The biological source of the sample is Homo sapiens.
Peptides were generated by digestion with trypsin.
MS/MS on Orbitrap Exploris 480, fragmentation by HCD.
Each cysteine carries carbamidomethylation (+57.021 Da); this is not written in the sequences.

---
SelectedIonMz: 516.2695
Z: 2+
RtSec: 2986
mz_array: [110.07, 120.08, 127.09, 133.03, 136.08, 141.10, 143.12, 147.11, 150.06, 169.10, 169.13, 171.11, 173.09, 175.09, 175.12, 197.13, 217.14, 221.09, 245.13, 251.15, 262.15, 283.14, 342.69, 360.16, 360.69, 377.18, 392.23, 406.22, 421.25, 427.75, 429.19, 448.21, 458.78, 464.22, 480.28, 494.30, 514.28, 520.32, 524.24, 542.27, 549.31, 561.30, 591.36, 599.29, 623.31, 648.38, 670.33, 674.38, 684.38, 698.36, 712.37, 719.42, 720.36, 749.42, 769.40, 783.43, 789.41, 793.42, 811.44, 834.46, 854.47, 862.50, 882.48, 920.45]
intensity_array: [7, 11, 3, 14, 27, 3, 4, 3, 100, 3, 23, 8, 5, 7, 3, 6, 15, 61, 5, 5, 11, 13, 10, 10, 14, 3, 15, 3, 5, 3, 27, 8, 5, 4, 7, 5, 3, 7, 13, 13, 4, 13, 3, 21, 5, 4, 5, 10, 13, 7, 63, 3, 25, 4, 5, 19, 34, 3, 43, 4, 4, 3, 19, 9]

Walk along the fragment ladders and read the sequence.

The 2+ precursor ion, m/z 516.2695, has neutral mass 1030.524 Da.

b ions, from the N-terminus, starting at a proton (1.007):
b(n) 429.19: +428.18 = an unassigned stretch
b(n) 542.27: +113.08 = L/I
b(n) 599.29: +57.02 = G
b(n) 712.37: +113.08 = L/I
b(n) 811.44: +99.07 = V
b(n) 882.48: +71.04 = A
Going from the last b ion to the whole peptide (MH+ minus water): 131.04 = M

Sequence with mass gaps: (428.18 Da)LGLVAM. L = Leu or Ile.

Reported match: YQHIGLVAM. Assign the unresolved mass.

YQH accounts for the 428.18 gap (calc. 428.181).
Its calculated mass is 1030.527 Da, and the precursor gives 1030.524.

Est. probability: 0.99
Fragment annotation: y1 = 150.06; b6 = 712.37; y2 = 221.09; b7 = 811.44; imm(Y) = 136.08; b3 = 429.19; b5 = 599.29; b8 = 882.48; a6 = 684.38; b4 = 542.27; int(IG) = 171.11; imm(H) = 110.07; int(HI) = 251.15; int(HIGL) = 421.25; int(IG-28) = 143.12; b7-18 = 793.42; a4 = 514.28; b7(2+) = 406.22